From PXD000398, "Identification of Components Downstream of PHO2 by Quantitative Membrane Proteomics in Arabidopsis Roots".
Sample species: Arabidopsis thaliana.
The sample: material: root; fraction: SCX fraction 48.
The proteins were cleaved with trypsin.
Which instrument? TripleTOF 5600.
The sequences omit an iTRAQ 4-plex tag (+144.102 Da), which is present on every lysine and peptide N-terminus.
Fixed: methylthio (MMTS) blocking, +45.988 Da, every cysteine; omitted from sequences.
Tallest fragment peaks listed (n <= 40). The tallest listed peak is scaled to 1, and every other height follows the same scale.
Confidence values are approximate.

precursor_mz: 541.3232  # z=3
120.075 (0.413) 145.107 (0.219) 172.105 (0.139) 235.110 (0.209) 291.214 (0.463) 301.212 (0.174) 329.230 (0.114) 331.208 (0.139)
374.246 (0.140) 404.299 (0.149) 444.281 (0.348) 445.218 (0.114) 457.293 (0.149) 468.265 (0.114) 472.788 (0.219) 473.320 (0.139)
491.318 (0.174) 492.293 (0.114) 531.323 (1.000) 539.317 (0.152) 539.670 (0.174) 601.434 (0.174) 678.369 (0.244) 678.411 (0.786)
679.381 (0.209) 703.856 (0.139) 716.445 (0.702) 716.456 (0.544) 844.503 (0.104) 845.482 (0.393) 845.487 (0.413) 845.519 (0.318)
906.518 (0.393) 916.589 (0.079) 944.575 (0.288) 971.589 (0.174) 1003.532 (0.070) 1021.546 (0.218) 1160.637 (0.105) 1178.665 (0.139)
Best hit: KLADEVFSIVGR
Estimated confidence: near certain, 99%
Lower-ranked matches: none
Modified residues: only the fixed ones | Calculated monoisotopic mass: 1620.9443 Da | Precursor error: +2.2 ppm | Share of listed intensity explained: 37% | Backbone bonds with an ion: 7 of 11 | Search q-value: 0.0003 | Measured neutral mass: 1620.948 Da | Stretches of unproven order: K1-A3, V10-R12
Assignments:
- 531.323: y5+
- 716.456: b4+
- 845.487: b5+
- 906.518: y8+
- 944.575: b6+
- 472.788: b6++
- 1021.546: y9+
- 301.212: b3++
- 601.434: b3+
- 331.208: y3+
- 1178.665: b8+
- 1160.637: b8-H2O+
- 1003.532: y9-H2O+